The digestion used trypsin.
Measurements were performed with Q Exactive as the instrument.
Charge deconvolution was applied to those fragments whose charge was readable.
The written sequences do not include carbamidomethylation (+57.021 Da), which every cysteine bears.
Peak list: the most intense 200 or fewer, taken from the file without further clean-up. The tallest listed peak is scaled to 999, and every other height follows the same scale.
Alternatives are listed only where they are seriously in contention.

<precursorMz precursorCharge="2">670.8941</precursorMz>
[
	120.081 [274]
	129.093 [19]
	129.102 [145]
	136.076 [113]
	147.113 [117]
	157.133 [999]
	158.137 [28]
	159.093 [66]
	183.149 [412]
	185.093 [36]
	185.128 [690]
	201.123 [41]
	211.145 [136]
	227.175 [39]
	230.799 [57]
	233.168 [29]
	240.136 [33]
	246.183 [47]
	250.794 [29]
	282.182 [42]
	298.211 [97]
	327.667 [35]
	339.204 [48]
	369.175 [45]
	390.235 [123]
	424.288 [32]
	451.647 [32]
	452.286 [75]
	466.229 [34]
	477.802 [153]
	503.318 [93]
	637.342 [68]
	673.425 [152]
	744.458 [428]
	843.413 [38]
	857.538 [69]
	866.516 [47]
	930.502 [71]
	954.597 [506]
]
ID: ALSDPIAGIISGVK
Conf.: 99%
Modified residues: none; Formula: C60H105N15O19; Calculated mass: 1339.7711 Da; Bonds covered: 9 of 13; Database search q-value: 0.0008; Order taken from the database: A1-L2, S3-D4, G8-I9, S11-G12
Marked peaks:
147.113: y1 +K
246.183: y2 +V
390.235: y4 +SG
503.318: y5 +I
673.425: y7 +GI
744.458: y8 +A
857.538: y9 +I
954.597: y10 +P
477.802: y10^2
185.128: b2 +AL
129.102: y1-H2O
369.175: b4-H2O
466.229: b5-H2O
157.133: a2
183.149: int(PI-CO)
201.123: int(LS)
211.145: int(PI)
227.175: int(II)
282.182: int(PIA)
339.204: int(PIAG)
452.286: int(PIAGI)
158.137: a2 isotope